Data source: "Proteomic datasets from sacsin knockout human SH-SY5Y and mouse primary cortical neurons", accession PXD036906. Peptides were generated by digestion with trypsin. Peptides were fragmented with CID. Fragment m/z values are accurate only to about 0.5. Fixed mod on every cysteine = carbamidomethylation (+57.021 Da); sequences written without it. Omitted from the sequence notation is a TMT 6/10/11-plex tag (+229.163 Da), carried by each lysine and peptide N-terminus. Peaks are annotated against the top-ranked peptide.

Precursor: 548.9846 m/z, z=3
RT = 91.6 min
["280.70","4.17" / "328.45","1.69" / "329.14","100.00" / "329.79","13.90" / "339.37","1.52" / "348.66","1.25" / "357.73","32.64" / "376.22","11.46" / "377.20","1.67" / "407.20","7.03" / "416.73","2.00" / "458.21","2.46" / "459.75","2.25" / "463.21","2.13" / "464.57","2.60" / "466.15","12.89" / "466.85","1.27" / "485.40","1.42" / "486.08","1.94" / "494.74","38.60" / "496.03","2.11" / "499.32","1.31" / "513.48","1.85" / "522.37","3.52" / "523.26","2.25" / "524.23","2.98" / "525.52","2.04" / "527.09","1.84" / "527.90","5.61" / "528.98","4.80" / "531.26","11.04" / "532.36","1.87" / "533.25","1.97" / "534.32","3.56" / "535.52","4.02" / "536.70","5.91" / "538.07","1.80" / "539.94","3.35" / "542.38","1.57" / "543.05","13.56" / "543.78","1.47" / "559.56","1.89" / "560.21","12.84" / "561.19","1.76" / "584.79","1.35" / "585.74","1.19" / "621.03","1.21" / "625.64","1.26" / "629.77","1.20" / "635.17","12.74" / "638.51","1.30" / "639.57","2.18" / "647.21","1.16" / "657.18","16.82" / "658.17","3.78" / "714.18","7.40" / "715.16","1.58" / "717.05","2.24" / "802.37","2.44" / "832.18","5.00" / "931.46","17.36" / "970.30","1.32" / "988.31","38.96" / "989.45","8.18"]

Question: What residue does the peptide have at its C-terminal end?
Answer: Lysine (K)

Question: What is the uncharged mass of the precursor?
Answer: From (m/z − 1.00728) × 3 we get 1643.932 Da.

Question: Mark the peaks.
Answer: 376.22 is y1 +K, 463.21 is y2 +S, 560.21 is y3 +P, 280.70 is y3++, 657.18 is y4 +P, 329.14 is y4++, 714.18 is y5 +G, 357.73 is y5++, 407.20 is y6++ +V, 464.57 is y7++ +D, 717.05 is b4, 832.18 is b5 +D, 416.73 is b5++, 931.46 is b6 +V, 466.15 is b6++, 988.31 is b7 +G, 494.74 is b7++, 635.17 is b10++ +PPS, 377.20 is y1 isotope, 561.19 is y3 isotope, 658.17 is y4 isotope, 715.16 is y5 isotope, 989.45 is b7 isotope

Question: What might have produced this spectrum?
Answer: CLTIDVGPPSK (99%)

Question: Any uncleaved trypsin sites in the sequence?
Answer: Zero missed sites.

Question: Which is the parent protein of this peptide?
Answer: Spliceosome associated factor 3, U4/U6 recycling protein (Sart3, Q9JLI8), residues 670 to 680.

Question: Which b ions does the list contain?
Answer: b4, b5, b6, b7 and b10.